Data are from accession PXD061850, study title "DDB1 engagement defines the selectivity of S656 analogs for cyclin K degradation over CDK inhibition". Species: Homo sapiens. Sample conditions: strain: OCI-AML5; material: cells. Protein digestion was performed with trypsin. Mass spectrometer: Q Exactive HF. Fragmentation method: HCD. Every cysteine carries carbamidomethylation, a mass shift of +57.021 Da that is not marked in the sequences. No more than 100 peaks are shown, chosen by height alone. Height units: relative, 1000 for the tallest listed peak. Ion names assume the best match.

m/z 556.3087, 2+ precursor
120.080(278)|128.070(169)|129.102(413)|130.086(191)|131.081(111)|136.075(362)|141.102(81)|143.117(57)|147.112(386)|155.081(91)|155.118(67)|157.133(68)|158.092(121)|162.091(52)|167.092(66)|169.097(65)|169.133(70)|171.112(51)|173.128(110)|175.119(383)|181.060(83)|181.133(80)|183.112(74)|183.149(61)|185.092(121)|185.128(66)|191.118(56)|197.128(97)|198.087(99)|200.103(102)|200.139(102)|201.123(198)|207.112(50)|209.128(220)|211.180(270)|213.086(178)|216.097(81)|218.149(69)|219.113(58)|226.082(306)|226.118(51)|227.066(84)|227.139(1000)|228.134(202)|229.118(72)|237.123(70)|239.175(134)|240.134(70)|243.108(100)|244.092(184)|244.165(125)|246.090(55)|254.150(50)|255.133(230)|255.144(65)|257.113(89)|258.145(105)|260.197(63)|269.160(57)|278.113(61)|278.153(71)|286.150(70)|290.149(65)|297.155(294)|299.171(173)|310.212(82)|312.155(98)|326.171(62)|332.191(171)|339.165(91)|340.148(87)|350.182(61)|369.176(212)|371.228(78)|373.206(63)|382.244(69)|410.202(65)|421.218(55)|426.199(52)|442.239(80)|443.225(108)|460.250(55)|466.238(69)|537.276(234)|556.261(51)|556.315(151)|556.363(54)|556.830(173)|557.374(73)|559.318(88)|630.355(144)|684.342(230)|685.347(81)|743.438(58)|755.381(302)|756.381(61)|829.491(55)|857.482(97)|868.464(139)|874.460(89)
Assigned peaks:
147.11  y1 +K
218.15  y2 +A
332.19  y3 +N
460.25  y4 +Q
559.32  y5 +V
630.36  y6 +A
743.44  y7 +L
857.48  y8 +N
255.13  b2 +[+26.0157]-EV
369.18  b3 +N
129.10  y1-H2O
130.09  y1-NH3
200.14  y2-H2O
201.12  y2-NH3
442.24  y4-H2O
443.23  y4-NH3
237.12  b2-H2O
128.07  a1
227.14  a2
299.17  internal-NLA
Likeliest peptide: [+26.0157]-EVNLAVQNAK (prob. 0.90)
Calculated monoisotopic mass: 1110.6033 Da; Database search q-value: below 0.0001; Source protein: 4-trimethylaminobutyraldehyde dehydrogenase (ALDH9A1, P49189); Position in protein: 50-59; Protein's organism: Homo sapiens; Measured neutral mass: 1110.603 Da